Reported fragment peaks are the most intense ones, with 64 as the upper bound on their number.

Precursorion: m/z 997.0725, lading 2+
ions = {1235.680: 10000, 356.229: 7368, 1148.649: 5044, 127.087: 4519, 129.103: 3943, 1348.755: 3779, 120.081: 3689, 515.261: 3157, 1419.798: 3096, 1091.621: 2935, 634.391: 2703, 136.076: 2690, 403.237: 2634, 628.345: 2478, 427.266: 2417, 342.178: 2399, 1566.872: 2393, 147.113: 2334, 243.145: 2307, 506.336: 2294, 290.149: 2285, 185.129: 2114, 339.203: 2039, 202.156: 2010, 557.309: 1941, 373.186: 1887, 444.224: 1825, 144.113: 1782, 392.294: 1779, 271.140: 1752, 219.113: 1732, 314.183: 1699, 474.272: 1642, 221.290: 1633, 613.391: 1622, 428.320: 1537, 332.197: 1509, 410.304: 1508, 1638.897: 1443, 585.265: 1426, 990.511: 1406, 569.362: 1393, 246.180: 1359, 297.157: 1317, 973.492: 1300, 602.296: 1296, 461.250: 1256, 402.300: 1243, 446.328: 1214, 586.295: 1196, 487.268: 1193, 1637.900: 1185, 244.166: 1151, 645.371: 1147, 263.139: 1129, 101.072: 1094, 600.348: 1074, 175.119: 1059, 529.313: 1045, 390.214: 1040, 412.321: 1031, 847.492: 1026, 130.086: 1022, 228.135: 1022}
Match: (carb)-IAKAFAISGPFNVQFLVK (95%)
Modified residues: carbamylation on the N-terminus
Chemical formula: C96H149N23O23
Calculated monoisotopic mass: 1992.1197 Da
Matched intensity: 60%
Backbone bonds with an ion: 13 of 17
Protein's organism: Homo sapiens
Measured neutral mass: 1992.130 Da
Peaks accounted for: {"y1": 147.113, "y2": 246.180, "y4": 506.336, "y5": 634.391, "y7": 847.492, "y9": 1091.621, "y10": 1148.649, "y11": 1235.680, "y12": 1348.755, "y13": 1419.798, "y14": 1566.872, "y15": 1637.900, "b2": 228.135, "b3": 356.229, "b4": 427.266, "b6": 645.371, "y1-17": 130.086, "b3-17": 339.203, "b5-17": 557.309, "b6-17": 628.345, "a1": 129.103, "int AI": 185.129, "int AF": 219.113, "int AFA": 290.149, "int FAI": 332.197, "int NVQ": 342.178, "int AFAI": 403.237, "int PFNVQ": 586.295, "imm Q": 101.072, "imm F": 120.081, "y15 M+1": 1638.897}

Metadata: Source species: Homo sapiens. The proteins were cleaved with trypsin. The technique used to fragment the peptides was HCD.